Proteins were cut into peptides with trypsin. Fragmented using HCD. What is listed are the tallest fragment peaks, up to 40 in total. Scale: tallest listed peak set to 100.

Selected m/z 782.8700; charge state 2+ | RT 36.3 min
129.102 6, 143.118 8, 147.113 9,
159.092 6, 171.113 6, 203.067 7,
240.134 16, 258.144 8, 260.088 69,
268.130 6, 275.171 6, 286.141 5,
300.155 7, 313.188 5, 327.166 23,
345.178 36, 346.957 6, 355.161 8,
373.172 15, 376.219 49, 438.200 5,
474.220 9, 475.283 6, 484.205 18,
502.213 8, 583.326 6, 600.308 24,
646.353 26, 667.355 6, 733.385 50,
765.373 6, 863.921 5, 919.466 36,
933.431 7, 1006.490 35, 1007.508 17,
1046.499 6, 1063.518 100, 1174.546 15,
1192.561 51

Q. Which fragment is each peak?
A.
  147.113 y1
  275.171 y2
  376.219 y3
  475.283 y4
  646.353 y6
  733.385 y7
  919.466 y8
  1006.490 y9
  1063.518 y10
  1192.561 y11
  203.067 b2
  260.088 b3
  373.172 b4
  502.213 b5
  129.102 y1-18
  258.144 y2-17
  1046.499 y10-17
  1174.546 y11-18
  355.161 b4-18
  484.205 b5-18
  345.178 a4
  474.220 a5
  143.118 GL-28 internal
  171.113 GL internal
  286.141 N(deam)GL internal
  300.155 GLE internal
  159.092 imm(W)

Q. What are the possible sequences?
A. SN(deam)GLEGSWSGNVTQK
Posterior probability: 99%